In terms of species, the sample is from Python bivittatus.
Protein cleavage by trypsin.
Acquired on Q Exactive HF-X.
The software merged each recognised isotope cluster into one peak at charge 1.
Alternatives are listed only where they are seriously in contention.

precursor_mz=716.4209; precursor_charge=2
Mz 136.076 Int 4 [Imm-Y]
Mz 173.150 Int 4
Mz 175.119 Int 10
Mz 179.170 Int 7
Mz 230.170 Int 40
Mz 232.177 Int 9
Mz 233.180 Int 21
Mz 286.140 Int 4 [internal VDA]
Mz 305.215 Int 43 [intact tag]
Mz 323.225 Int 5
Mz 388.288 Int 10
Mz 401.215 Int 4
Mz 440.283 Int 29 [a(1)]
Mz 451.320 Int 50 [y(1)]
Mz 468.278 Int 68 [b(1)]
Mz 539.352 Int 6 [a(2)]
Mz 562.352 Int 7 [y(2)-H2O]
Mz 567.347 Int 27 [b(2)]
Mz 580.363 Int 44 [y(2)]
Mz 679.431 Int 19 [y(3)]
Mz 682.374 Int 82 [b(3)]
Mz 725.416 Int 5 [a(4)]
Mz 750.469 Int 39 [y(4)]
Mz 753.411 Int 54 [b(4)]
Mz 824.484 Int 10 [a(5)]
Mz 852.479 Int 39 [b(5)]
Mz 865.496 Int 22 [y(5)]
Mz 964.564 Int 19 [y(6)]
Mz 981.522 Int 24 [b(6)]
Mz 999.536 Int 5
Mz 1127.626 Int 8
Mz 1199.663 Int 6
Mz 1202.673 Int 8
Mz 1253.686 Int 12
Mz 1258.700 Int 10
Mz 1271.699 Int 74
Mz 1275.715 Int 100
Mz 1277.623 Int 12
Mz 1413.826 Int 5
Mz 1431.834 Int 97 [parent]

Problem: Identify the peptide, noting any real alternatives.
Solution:
1. (+304.21)-YVDAVEK(+304.21) 0.99

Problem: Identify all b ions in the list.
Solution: b1, b2, b3, b4, b5 and b6.

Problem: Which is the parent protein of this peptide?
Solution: Protein ADP-ribosylarginine hydrolase-like protein 1 isoform X1 (ADPRHL1, A0A9F5MPV3), residues 87 to 93.

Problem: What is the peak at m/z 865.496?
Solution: Ion: y(5). m/z: 865.496. Corresponds to the last 5 residues (DAVEK), charge 1+.